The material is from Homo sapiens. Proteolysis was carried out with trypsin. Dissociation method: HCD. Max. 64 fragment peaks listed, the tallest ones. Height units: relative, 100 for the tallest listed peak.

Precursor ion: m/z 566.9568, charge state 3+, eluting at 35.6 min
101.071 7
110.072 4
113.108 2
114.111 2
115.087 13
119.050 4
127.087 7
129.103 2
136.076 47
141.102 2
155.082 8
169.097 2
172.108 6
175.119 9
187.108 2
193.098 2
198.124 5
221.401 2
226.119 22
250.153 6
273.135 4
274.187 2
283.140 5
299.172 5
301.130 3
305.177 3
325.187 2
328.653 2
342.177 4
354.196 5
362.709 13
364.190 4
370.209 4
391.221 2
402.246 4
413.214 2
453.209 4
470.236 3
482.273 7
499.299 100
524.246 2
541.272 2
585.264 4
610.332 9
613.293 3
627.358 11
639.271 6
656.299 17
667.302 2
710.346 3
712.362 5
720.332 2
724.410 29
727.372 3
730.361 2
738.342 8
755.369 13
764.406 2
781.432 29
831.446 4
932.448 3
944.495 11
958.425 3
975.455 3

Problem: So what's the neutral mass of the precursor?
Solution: In daltons, 1697.849, from (m/z − 1.00728) × 3.

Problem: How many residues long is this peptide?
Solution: Length: 15 residues.

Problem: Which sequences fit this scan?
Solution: {"APSRQ[+0.9840]DVYGPQPQVR": "99%"}

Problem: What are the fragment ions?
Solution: 101.071 [imm(Q)], 127.087 [int(GP-CO)], 136.076 [imm(Y)], 141.102 [a2], 155.082 [int(GP)], 169.097 [b2], 175.119 [y1], 198.124 [int(PQ-CO)], 226.119 [int(PQ)], 250.153 [y4 2+], 274.187 [y2], 283.140 [int(GPQ)], 325.187 [int(PQV)], 328.653 [b6 2+], 354.196 [y6-NH3 2+], 362.709 [y6 2+], 391.221 [y7 2+], 402.246 [y3], 470.236 [int(PSRQ[+0.9840])], 482.273 [y4-NH3], 499.299 [y4], 524.246 [b5-NH3], 541.272 [b5], 585.264 [int(PSRQ[+0.9840]D)], 610.332 [y5-NH3], 627.358 [y5], 639.271 [b6-NH3], 656.299 [b6], 724.410 [y6], 727.372 [a7], 738.342 [b7-NH3], 755.369 [b7], 764.406 [y7-NH3], 781.432 [y7], 944.495 [y8], 958.425 [b9-NH3], 975.455 [b9]

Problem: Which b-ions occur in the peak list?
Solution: b2, b5, b6, b7 and b9.

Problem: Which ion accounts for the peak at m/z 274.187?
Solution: m/z: 274.187 | Ion: y2 | Description: the last 2 residues (VR), charge 1+

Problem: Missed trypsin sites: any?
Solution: Yes, 1; the enzyme did not cut after R4.